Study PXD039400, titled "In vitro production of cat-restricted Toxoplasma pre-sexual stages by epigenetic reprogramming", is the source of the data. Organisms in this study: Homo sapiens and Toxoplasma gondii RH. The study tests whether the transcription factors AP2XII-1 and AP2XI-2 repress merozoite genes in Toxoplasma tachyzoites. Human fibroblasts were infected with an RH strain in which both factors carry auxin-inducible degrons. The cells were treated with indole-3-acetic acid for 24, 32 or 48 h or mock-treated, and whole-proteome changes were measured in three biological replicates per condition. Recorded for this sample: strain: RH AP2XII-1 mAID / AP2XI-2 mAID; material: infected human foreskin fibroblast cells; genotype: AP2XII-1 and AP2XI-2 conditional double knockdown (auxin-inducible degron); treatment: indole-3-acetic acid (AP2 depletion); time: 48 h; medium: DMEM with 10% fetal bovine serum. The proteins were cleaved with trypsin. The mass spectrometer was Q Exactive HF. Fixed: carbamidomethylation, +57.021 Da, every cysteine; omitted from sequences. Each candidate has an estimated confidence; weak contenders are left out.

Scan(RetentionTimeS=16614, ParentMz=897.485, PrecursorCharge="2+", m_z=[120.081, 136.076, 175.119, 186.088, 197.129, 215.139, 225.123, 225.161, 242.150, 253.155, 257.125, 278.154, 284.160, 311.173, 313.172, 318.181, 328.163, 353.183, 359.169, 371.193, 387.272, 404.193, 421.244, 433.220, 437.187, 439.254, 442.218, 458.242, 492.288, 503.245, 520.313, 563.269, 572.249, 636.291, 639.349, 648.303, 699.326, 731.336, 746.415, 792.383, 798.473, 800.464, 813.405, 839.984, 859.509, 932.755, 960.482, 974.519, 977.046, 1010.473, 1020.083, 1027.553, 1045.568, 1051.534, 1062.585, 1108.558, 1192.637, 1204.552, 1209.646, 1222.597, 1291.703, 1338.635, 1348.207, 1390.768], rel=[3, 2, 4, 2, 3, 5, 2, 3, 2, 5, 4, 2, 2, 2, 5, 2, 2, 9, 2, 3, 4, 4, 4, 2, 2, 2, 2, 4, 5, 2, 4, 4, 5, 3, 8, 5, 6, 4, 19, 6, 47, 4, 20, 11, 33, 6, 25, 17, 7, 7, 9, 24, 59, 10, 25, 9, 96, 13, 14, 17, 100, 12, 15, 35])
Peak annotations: y1+ = 175.119 | y8+ = 746.415 | y9+ = 859.509 | y10+ = 974.519 | y11+ = 1045.568 | y12+ = 1192.637 | y13+ = 1291.703 | y14+ = 1390.768 | b2+ = 186.088 | b3+ = 257.125 | b4+ = 404.193 | y9-H2O++ = 421.244 | y11-H2O+ = 1027.553 | int(AFV) = 318.181 | imm(F) = 120.081
Best candidate: GQAFVVFADLGSATAALR (confidence 0.99)
Formula: C81H128N22O24
Monoisotopic mass: 1792.9472 Da
Matched intensity: 52%
Bonds covered: 10 of 17
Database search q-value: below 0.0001
Protein match: Small nuclear ribonucleoprotein (BN1205_038880, A0A0F7UPB4)
Residues: 78-95
Organism: Toxoplasma gondii